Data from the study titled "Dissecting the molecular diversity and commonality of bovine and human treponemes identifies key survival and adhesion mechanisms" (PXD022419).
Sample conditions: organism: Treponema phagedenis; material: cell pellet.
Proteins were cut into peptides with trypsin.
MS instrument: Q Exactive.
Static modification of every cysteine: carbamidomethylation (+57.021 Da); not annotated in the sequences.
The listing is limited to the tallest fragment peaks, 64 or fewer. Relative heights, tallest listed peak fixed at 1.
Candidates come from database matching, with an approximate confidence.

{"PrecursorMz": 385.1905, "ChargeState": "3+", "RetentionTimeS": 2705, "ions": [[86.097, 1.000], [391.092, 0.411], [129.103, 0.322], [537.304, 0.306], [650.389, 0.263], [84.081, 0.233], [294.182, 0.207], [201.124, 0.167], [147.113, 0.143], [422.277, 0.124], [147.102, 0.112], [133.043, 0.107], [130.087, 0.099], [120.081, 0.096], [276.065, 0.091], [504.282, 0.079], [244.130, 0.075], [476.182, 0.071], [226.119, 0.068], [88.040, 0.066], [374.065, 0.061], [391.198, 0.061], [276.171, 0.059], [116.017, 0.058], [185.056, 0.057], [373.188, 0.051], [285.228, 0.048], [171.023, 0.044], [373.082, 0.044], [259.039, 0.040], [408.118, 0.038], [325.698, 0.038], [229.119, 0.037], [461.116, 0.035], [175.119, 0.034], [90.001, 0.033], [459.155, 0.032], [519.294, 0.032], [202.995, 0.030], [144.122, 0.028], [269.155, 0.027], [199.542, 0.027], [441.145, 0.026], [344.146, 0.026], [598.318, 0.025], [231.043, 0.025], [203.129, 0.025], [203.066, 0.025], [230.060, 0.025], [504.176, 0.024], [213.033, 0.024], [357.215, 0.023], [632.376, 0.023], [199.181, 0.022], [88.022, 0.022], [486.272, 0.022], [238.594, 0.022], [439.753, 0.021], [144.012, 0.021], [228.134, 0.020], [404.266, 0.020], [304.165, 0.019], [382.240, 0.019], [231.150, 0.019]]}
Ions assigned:
84.081: imm. K-NH3
86.097: imm. L/I
88.040: imm. D
120.081: imm. F
129.103: y1-H2O
130.087: y1-NH3
133.043: a1
147.113: y1
201.124: internal-DI-CO
203.129: y3-NH3^2
229.119: internal-DI
244.130: internal-DK
269.155: y4^2
276.065: b2
276.171: y2-H2O
294.182: y2
325.698: y5^2
344.146: internal-DDI
357.215: internal-LDK
373.082: b3-H2O
382.240: y6^2
391.092: b3
391.198: internal-DKF
404.266: y3-H2O
422.277: y3
439.753: y7^2
476.182: a4
504.176: b4
504.282: internal-LDKF
519.294: y4-H2O
537.304: y4
632.376: y5-H2O
650.389: y5
Best match: CDDILDKFK, probability 0.99
Modifications: only the fixed ones
Chemical formula: C50H80N12O17S
Monoisotopic mass: 1152.5485 Da
Precursor error: +1.0 ppm
Share of listed intensity explained: 80%
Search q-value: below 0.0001
Neutral mass: 1152.550 Da
Order not fixed by the main ion series: C1-D2